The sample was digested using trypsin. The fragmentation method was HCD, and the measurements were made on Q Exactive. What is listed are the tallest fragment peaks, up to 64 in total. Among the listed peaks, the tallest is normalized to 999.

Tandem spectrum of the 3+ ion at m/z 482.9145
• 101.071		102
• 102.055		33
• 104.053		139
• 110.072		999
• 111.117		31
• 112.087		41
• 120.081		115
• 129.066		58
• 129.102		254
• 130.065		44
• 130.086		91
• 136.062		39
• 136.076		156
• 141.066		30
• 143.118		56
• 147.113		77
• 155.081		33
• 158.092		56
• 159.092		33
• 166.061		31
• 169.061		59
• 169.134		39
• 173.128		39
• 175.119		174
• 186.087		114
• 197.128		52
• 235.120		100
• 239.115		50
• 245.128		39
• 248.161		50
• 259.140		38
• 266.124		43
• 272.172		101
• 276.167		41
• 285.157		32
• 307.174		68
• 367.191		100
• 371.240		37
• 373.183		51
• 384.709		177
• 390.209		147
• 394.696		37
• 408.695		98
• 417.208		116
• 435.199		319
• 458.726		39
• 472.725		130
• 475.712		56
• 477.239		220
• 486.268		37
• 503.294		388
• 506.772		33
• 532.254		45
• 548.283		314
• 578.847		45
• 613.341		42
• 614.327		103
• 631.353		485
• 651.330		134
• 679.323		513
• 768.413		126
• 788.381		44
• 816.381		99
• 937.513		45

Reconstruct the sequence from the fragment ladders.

Taking the precursor at m/z 482.9145 with its charge of 3+, we get a neutral mass of 1445.722 Da.

y fragments, read from the C-terminus, starting with one water and one proton (19.018):
y1 175.119: +156.101 = R
y2 276.167: +101.048 = T
y3 390.209: +114.042 = N
y4 503.294: +113.085 = L/I
y5 631.353: +128.059 = Q
y6 768.413: +137.060 = H
Last y -> MH+ (whole peptide): 678.32 = an open gap

b series read N-terminus first; origin at a proton (1.007):
b(n) 435.199: +434.192 = an open gap
b(n) 548.283: +113.084 = L/I
b(n) 679.323: +131.040 = M
b(n) 816.381: +137.058 = H

Reading, N- to C-terminus: {434.192}LMHQLNTR (unresolved stretches are given as masses). L stands for leucine or isoleucine, which have the same mass.

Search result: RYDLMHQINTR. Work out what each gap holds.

RYD accounts for the 434.192 gap (calc. 434.191).
Calculated mass 1445.720 Da; observed 1445.722 Da.

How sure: 99%
Assigned peaks:
m/z 110.072: H immonium
m/z 679.323: b5
m/z 631.353: y5
m/z 503.294: y4
m/z 435.199: b3
m/z 548.283: b4
m/z 477.239: parent-NH3(3+)
m/z 384.709: y6(2+)
m/z 175.119: y1
m/z 136.076: Y immonium
m/z 390.209: y3
m/z 104.053: M immonium
m/z 651.330: a5
m/z 472.725: b7(2+)
m/z 768.413: y6
m/z 614.327: y5-NH3
m/z 101.071: Q immonium
m/z 816.381: b6
m/z 408.695: b6(2+)
m/z 307.174: y5-H2O(2+)
m/z 158.092: y1-NH3
m/z 373.183: y3-NH3
m/z 266.124: HQ internal
m/z 613.341: y5-H2O
m/z 276.167: y2
m/z 112.087: R-NH3 immonium
m/z 259.140: y2-NH3
m/z 486.268: y4-NH3
m/z 506.772: y8(2+)